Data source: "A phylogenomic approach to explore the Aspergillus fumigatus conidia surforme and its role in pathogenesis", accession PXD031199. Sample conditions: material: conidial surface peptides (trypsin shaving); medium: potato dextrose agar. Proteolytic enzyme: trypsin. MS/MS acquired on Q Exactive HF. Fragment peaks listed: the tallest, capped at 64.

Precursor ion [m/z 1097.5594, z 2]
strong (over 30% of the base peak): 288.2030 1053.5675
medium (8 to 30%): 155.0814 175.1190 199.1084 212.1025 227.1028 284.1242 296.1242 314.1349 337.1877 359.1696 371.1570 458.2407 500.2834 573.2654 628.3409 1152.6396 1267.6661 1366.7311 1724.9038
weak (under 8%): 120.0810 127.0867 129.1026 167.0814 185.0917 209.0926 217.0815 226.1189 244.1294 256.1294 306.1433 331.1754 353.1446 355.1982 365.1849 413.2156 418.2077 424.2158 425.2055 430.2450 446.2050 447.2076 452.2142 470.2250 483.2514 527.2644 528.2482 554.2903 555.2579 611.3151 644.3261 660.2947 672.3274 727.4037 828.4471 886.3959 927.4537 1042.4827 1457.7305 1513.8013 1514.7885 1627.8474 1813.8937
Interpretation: VGPESPNFVDVPQTVQPDLR [99%]
Molecular formula: C97H152N26O32; Calculated monoisotopic mass: 2193.1066 Da; Error: -1.1 ppm; Explained intensity: 84%; Bond coverage: 12 of 19; Order not shown by the fragments: V1-S5, P12-T14, P17-D18
Labelled peaks: y9 (1053.5675) | y2 (288.2030) | y10 (1152.6396) | y4 (500.2834) | y11 (1267.6661) | y15 (1724.9038) | internal PE (227.1028) | internal PNFVD (573.2654) | internal PNF (359.1696) | internal PES (314.1349) | internal PN (212.1025) | y5 (628.3409) | internal GPE (284.1242) | y1 (175.1190) | y12 (1366.7311) | internal PNFV (458.2407) | internal PES-H2O (296.1242) | internal GP (155.0814) | internal PE-CO (199.1084) | internal GPES (371.1570) | a2 (129.1026) | internal PQ (226.1189) | y6 (727.4037) | internal PQTVQ (554.2903) | y5-NH3 (611.3151) | internal ES (217.0815) | F immonium (120.0810) | internal GP-CO (127.0867) | internal PE-H2O (209.0926) | b5 (470.2250) | b10 (1042.4827) | y13 (1513.8013) | b9 (927.4537) | internal SPNF (446.2050) | y14 (1627.8474) | b5-H2O (452.2142) | internal SP-H2O (167.0814) | b4-H2O (365.1849) | internal SP (185.0917) | y4-NH3 (483.2514)